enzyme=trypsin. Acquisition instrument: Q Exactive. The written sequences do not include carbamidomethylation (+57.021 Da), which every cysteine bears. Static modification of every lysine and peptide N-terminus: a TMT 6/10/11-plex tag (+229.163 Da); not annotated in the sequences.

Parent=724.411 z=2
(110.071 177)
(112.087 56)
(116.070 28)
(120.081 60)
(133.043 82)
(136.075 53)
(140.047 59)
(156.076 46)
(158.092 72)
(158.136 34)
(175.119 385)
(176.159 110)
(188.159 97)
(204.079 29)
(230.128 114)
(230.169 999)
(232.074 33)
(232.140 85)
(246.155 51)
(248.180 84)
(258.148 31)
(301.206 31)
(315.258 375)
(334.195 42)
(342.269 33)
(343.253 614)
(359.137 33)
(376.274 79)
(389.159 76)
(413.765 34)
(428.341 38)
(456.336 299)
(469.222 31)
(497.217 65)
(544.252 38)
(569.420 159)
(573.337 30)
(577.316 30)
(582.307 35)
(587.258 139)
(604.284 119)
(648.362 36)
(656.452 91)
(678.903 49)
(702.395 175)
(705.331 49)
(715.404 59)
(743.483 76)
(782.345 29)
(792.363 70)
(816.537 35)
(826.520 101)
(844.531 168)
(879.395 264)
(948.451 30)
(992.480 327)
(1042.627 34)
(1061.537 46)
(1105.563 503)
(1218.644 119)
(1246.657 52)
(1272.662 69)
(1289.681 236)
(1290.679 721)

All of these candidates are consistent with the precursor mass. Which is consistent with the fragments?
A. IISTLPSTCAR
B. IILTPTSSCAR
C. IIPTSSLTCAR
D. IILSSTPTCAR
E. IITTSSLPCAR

Option D, IILSSTPTCAR.

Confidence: almost certain
Ions assigned: 175.119 (y1), 246.155 (y2), 604.284 (y5), 705.331 (y6), 792.363 (y7), 879.395 (y8), 992.480 (y9), 1105.563 (y10), 343.253 (b1), 456.336 (b2), 569.420 (b3), 656.452 (b4), 743.483 (b5), 844.531 (b6), 1042.627 (b8), 158.092 (y1-NH3), 389.159 (y3-NH3), 587.258 (y5-NH3), 826.520 (b6-H2O), 315.258 (a1), 428.341 (a2), 816.537 (a6), 715.404 (precursor-H2O(2+)), 204.079 (internal CA-CO), 232.074 (internal CA), 359.137 (internal PTC), 112.087 (Imm-R-NH3), 133.043 (Imm-C(cam)), 230.169 (cleaved tag)